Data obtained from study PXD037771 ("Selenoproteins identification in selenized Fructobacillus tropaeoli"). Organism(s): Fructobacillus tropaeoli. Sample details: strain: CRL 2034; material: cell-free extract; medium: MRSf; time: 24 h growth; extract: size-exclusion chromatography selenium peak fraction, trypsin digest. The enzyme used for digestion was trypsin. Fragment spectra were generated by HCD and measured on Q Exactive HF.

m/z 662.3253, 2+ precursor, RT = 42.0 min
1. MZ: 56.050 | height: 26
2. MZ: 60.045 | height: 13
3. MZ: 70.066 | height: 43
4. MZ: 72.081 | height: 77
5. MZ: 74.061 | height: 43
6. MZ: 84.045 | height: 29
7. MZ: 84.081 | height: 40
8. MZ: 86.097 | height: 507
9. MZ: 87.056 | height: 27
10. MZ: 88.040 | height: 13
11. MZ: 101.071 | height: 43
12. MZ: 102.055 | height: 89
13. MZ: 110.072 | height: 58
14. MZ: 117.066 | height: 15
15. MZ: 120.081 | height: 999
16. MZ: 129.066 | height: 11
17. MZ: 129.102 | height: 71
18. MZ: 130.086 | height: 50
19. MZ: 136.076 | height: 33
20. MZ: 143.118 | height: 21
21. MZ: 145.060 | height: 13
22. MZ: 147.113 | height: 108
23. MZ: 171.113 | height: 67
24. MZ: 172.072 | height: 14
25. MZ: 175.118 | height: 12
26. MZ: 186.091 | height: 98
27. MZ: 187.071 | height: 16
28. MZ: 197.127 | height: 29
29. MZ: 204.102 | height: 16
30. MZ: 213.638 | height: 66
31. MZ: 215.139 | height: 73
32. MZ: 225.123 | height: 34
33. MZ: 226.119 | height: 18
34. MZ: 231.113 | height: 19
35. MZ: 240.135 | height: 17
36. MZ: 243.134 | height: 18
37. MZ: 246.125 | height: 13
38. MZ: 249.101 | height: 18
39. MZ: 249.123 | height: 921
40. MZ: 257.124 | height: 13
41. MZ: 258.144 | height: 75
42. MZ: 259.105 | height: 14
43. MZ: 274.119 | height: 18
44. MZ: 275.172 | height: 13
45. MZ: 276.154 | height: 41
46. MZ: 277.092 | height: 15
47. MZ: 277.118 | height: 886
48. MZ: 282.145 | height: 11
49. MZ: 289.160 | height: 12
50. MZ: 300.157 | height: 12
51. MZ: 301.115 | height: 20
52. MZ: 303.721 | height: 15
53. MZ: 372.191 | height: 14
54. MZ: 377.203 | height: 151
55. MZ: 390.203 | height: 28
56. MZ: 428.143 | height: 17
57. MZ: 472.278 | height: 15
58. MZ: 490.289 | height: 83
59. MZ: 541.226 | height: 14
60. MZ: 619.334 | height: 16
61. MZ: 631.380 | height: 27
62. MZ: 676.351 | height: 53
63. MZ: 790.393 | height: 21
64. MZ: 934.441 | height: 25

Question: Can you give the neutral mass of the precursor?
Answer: Mass (neutral) 1322.636 Da, computed as (m/z − 1.00728) × 2.

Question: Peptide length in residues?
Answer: 12 amino acid residues.

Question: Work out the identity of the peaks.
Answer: [(147.113, "y(1)"), (276.154, "y(2)"), (377.203, "y(3)"), (490.289, "y(4)"), (619.334, "y(5)"), (676.351, "y(6)"), (790.393, "y(7)"), (934.441, "y(9)"), (277.118, "b(2)"), (390.203, "b(3)"), (129.102, "y(1)-18"), (130.086, "y(1)-17"), (258.144, "y(2)-18"), (472.278, "y(4)-18"), (259.105, "b(2)-18"), (372.191, "b(3)-18"), (249.123, "a(2)"), (117.066, "internal-GS-28"), (143.118, "internal-LG-28"), (145.060, "internal-GS"), (171.113, "internal-LG"), (172.072, "internal-NG"), (187.071, "internal-GE"), (197.127, "internal-LT-18"), (215.139, "internal-LT"), (225.123, "internal-EL-18"), (243.134, "internal-EL"), (282.145, "internal-ELG-18"), (300.157, "internal-ELG"), (301.115, "internal-NGE"), (60.045, "imm. S"), (74.061, "imm. T"), (84.045, "imm. E-18"), (84.081, "imm. K-17"), (86.097, "imm. L/I"), (87.056, "imm. N"), (102.055, "imm. E"), (120.081, "imm. F")]

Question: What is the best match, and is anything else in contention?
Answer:
1. FELGSNGELTEK (firm)

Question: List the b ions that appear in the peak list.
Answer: b2 and b3.

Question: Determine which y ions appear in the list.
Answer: y1, y2, y3, y4, y5, y6, y7 and y9.

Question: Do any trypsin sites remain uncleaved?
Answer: Zero.